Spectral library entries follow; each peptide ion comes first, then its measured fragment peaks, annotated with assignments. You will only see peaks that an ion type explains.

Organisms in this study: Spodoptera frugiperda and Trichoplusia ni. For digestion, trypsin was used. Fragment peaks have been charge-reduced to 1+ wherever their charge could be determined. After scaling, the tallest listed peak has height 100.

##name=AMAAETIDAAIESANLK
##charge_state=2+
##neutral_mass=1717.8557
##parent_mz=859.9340
129.102: 22% y1-H2O
130.086: 14% y1-NH3
143.081: 23% internal-AA
147.113: 26% y1
175.090: 57% a2
201.087: 22% internal-AE
203.085: 99% b2
215.139: 13% internal-TI
243.134: 14% internal-IE
258.108: 21% internal-DAA
272.122: 31% internal-AAE
274.122: 100% b3
345.159: 18% b4
357.212: 18% y3-NH3
374.240: 24% y3
445.276: 17% y4
532.310: 48% y5
557.236: 14% b6-H2O
661.352: 43% y6
774.435: 28% y7
845.473: 31% y8
916.513: 33% y9
1031.536: 78% y10
1144.619: 31% y11
1245.675: 34% y12
Posterior probability: 0.99

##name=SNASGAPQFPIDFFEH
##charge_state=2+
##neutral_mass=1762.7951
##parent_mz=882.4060
110.072: 31% H immonium
120.081: 68% F immonium
156.077: 77% y1
202.082: 78% b2
226.119: 100% internal-GAP
267.109: 25% y2-H2O
273.119: 32% b3
285.120: 25% y2
326.172: 43% internal-PID
373.187: 57% internal-PQF
432.189: 25% y3
473.240: 33% internal-FPID
579.256: 35% y4
620.306: 22% internal-PIDFF
694.281: 31% y5
749.352: 32% internal-PIDFFE
904.419: 98% y7
1051.488: 44% y8
1276.598: 64% y10
Posterior probability: 0.99

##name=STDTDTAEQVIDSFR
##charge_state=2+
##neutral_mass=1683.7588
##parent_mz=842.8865
120.081: 39% F immonium
161.092: 32% a2
171.077: 49% b2-H2O
175.119: 66% y1
189.087: 54% b2
199.072: 30% internal-TD-H2O
217.082: 52% internal-TD
286.104: 38% b3-H2O
409.220: 100% y3
524.246: 52% y4
637.331: 59% y5
736.400: 46% y6
864.460: 54% y7
993.501: 88% y8
1064.536: 87% y9
1165.585: 69% y10
1280.615: 23% y11
1381.663: 22% y12
Posterior probability: 0.99

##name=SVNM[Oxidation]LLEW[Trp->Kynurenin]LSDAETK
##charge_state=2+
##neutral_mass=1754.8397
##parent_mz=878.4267
129.102: 18% y1-H2O
130.086: 10% y1-NH3
147.113: 20% y1
159.113: 54% a2
187.108: 28% b2
230.150: 10% y2-H2O
233.132: 9% internal-M[Oxidation]L-CO
248.161: 49% y2
261.127: 10% internal-M[Oxidation]L
262.086: 100% internal-NM[Oxidation]
301.151: 51% b3
359.192: 18% y3-H2O
375.170: 44% internal-NM[Oxidation]L
377.205: 10% y3
430.174: 13% b4-H2O
448.185: 35% b4
448.241: 43% y4
488.256: 9% internal-NM[Oxidation]LL
497.272: 14% b5-CH4SO
533.276: 16% a5
544.246: 12% b5-NH3
561.271: 10% b5
563.268: 23% y5
650.299: 58% y6
763.384: 32% y7
936.432: 19% y8-NH3
953.458: 38% y8
1064.491: 23% y9-H2O
1082.500: 65% y9
1195.584: 62% y10
1308.671: 29% y11
Posterior probability: 0.90

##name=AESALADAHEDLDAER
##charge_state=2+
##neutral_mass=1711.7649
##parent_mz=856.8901
110.072: 17% H immonium
159.077: 8% internal-SA
173.092: 23% a2
175.119: 43% y1
185.128: 9% internal-AL
201.087: 47% b2
209.104: 7% internal-AH
270.109: 43% b3-H2O
272.160: 15% internal-SAL
288.119: 42% b3
300.155: 8% internal-LAD
304.161: 9% y2
341.145: 53% b4-H2O
343.197: 10% internal-SALA
359.156: 23% b4
375.199: 69% y3
444.246: 9% a5
472.241: 8% b5
490.225: 10% y4
585.755: 8% y10 2+
603.310: 42% y5
713.335: 7% y13 2+
718.336: 28% y6
829.362: 7% y7-H2O
847.379: 29% y7
984.438: 78% y8
1055.475: 80% y9
1170.502: 62% y10
1223.528: 9% y11-H2O
1241.539: 100% y11
1354.623: 42% y12
1512.692: 25% y14
Posterior probability: 0.99